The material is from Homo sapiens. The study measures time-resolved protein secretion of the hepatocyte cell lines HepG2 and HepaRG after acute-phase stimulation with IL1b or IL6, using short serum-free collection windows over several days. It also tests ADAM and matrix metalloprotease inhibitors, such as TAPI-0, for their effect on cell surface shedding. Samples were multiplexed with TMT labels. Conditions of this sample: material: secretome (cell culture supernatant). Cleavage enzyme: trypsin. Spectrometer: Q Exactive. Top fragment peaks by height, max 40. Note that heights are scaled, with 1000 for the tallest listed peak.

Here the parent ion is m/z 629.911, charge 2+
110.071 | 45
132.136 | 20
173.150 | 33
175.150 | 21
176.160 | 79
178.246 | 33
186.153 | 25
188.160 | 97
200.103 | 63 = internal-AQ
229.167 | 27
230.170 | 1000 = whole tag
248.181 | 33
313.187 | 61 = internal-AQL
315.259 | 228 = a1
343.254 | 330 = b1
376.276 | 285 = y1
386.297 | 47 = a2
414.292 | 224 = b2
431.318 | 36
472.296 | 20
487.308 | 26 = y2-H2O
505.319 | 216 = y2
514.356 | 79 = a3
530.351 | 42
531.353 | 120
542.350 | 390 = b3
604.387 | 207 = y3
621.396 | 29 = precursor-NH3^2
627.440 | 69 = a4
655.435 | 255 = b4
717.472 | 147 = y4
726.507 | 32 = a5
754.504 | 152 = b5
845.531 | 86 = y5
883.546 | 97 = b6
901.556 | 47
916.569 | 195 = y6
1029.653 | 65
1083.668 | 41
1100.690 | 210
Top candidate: [TMT6plex]-LAQLVEK[TMT6plex]
Reliability: high, 99%
PTMs: a TMT 6/10/11-plex tag on the N-terminus and a TMT 6/10/11-plex tag on K7
Intensity explained: 81%
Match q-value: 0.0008
Residues the ladder does not order: none